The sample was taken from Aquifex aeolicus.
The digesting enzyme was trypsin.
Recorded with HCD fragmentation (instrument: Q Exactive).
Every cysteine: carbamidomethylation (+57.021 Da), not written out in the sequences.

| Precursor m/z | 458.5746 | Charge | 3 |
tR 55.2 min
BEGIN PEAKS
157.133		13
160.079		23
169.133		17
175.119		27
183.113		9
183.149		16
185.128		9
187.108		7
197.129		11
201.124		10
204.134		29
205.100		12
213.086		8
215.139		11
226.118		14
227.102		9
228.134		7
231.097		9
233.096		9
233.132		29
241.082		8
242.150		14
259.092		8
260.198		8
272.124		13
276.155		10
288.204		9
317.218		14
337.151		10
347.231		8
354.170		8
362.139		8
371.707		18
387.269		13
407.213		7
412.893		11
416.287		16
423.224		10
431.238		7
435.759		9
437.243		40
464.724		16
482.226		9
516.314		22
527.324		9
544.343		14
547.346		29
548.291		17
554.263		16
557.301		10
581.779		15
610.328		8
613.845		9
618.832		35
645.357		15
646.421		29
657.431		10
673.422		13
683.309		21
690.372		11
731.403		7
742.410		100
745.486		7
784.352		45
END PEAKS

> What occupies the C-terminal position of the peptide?
R = arginine.

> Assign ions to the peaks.
175.119: y1, 197.129: b2-CH4SO, 233.132: a2, 288.204: y2, 371.707: y6^2, 387.269: y3, 435.759: y7^2, 437.243: precursor-CH4SO^3, 516.314: y4, 548.291: y9-H2O^2, 557.301: y9^2, 613.845: y10^2, 645.357: y5, 742.410: y6

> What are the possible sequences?
1. M(ox)LENKPEEVIR [0.99]

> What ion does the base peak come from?
The annotation at m/z 742.410 is y6, which stands for the last 6 residues (PEEVIR), charge 1+.

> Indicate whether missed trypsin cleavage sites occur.
It has none.